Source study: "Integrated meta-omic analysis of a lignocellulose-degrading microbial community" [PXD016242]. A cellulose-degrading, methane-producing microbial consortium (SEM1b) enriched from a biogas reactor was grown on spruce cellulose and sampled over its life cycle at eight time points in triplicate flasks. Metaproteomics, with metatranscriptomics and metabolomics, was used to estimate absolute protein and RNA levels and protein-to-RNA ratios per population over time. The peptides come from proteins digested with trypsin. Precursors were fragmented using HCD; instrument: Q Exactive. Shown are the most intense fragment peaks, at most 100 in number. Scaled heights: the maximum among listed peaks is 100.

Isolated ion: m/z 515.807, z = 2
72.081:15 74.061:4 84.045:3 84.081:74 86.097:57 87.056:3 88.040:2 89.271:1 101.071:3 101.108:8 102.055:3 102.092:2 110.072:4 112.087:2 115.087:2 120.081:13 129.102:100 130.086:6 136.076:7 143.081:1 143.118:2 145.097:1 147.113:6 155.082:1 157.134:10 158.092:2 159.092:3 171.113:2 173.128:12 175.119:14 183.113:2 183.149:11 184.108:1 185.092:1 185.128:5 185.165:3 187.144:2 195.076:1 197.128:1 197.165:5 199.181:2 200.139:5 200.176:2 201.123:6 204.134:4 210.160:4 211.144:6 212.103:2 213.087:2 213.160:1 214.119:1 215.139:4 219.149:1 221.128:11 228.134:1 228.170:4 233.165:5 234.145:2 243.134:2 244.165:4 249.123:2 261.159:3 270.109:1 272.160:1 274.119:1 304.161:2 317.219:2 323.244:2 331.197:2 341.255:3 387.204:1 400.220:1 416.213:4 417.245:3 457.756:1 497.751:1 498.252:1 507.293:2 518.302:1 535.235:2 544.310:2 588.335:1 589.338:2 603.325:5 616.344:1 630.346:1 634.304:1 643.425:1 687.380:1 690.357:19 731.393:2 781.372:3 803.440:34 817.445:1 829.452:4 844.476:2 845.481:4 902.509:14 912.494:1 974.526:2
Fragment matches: [(72.081, "immonium V"), (84.045, "immonium E-H2O"), (84.081, "immonium K-NH3"), (86.097, "immonium L/I"), (101.108, "a1"), (102.055, "immonium E"), (112.087, "immonium R-NH3"), (158.092, "y1-NH3"), (159.092, "immonium W"), (175.119, "y1"), (200.176, "a2"), (210.160, "b2-H2O"), (211.144, "b2-NH3"), (228.170, "b2"), (304.161, "y2"), (323.244, "b3-H2O"), (341.255, "b3"), (387.204, "int ISW"), (400.220, "y3-NH3"), (417.245, "y3"), (507.293, "precursor-NH3^2+"), (603.325, "y4"), (690.357, "y5"), (803.440, "y6"), (902.509, "y7")]
Suggested sequence: KVISWLER (99%)
Theoretical neutral mass: 1029.5971 Da
Share of listed intensity explained: 46%
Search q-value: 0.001
Residues whose order the peaks leave open: none